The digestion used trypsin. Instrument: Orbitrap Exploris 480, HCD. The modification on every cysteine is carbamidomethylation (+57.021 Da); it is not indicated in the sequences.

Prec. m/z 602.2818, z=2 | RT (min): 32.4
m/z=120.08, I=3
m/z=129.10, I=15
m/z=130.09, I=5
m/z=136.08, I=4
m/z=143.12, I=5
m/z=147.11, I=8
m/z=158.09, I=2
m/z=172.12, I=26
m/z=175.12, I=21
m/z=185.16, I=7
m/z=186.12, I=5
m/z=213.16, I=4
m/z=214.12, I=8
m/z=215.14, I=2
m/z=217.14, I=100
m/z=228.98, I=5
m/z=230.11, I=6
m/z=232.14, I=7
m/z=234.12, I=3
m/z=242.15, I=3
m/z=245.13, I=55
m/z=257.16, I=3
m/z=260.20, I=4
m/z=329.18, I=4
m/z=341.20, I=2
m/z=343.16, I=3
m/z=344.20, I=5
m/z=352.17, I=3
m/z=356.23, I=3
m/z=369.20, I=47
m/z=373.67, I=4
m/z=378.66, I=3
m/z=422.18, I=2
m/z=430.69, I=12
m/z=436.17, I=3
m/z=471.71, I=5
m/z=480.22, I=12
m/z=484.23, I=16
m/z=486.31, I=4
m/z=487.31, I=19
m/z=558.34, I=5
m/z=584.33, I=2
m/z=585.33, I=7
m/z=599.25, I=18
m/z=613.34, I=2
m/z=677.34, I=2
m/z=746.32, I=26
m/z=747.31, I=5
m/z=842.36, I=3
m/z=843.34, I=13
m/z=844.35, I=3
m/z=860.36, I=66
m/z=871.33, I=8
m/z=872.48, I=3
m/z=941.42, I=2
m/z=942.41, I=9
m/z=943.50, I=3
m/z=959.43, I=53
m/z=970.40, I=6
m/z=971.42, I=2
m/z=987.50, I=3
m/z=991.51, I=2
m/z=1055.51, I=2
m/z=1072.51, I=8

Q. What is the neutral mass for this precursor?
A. Result 1202.549 Da; calc: (m/z − 1.00728) × 2.

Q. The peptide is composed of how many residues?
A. Residues: 10.

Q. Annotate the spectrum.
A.
  175.12 y1 +R
  232.14 y2 +G
  369.20 y3 +H
  484.23 y4 +D
  599.25 y5 +D
  746.32 y6 +F
  373.67 y6++
  860.36 y7 +N
  430.69 y7++
  959.43 y8 +V
  480.22 y8++
  1072.51 y9 +L
  245.13 b2 +ML
  344.20 b3 +V
  158.09 y1-NH3
  352.17 y3-NH3
  843.34 y7-NH3
  422.18 y7-NH3++
  941.42 y8-H2O
  942.41 y8-NH3
  471.71 y8-NH3++
  217.14 a2
  185.16 internal-LV-CO
  186.12 internal-VN-CO
  213.16 internal-LV
  214.12 internal-VN
  120.08 Imm-F

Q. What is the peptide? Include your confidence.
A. {"MLVNFDDHGR": "99%"}

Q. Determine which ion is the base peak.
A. m/z 217.14: a2, the first 2 residues (ML), charge 1+, minus CO.

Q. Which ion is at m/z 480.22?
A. m/z 480.22 is due to y8++, that is, the last 8 residues (VNFDDHGR), charge 2+.

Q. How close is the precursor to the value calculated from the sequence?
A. Using the theoretical m/z of 602.2824, one obtains an error of -1.0 ppm.